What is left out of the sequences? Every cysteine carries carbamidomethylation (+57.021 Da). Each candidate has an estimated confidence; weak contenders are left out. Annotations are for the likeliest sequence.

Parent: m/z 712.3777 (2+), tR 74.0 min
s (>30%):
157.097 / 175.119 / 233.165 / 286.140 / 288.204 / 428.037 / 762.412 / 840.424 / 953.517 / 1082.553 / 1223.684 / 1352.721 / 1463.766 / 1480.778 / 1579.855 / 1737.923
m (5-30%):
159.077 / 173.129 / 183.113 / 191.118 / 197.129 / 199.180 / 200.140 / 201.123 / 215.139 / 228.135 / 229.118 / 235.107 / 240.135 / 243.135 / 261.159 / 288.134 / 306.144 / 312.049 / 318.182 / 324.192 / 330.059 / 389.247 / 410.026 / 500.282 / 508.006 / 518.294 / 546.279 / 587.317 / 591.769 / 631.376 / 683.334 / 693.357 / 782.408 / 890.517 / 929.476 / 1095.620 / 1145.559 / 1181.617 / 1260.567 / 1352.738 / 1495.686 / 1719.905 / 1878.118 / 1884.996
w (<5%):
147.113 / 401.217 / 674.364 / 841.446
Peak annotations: 175.119 -> y1, 288.204 -> y2, 693.357 -> y5, 840.424 -> y6, 953.517 -> y7, 1082.553 -> y8, 1181.617 -> y9, 243.135 -> b2, 324.192 -> b3-H2O, 215.139 -> a2
Sequence: ELVELFFEEIR
Conf.: confident, 99%
Modifications: none
Formula: C67H102N14O20
Mass error: +1.0 ppm
Explained intensity: 23%
Bonds covered: 7 of 10
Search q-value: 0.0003
Precursor neutral mass: 1422.741 Da

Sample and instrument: Digestion protease: trypsin.